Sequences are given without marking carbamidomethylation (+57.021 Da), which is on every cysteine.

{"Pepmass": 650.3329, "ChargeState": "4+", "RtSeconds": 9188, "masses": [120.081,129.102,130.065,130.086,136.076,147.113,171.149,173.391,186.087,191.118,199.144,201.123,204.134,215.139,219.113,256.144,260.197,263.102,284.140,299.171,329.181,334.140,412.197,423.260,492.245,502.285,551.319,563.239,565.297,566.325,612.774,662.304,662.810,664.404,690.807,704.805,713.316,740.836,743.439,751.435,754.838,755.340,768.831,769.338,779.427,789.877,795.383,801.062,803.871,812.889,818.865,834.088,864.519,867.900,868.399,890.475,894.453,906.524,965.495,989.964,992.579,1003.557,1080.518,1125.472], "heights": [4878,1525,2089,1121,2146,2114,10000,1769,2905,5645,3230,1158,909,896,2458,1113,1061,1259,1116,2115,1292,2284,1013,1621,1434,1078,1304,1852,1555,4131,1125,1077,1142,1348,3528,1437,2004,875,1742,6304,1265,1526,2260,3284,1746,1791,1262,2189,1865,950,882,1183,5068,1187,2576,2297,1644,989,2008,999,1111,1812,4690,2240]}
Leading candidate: VVGGEDARPHSW(+31.99)PWQISLQYLK
Estimated probability: 30%
Measured neutral mass: 2597.302 Da
Peak labels: 147.11: y1 | 260.20: y2 | 423.26: y3 | 551.32: y4 | 664.40: y5 | 751.44: y6 | 864.52: y7 | 992.58: y8 | 199.14: b2 | 662.30: b12++ | 803.87: b14++ | 867.90: b15++ | 129.10: y1-H2O | 130.09: y1-NH3 | 171.15: a2 | 329.18: int QIS | 412.20: int PWQ | 492.25: int SLQY | 136.08: Imm-Y | 662.81: b12++ iso1

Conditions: Conditions of this sample: organism: human gut microbiota; material: fecal microbes (stool). Enzyme: trypsin. Fragmentation was carried out by HCD, with Orbitrap Fusion as the instrument.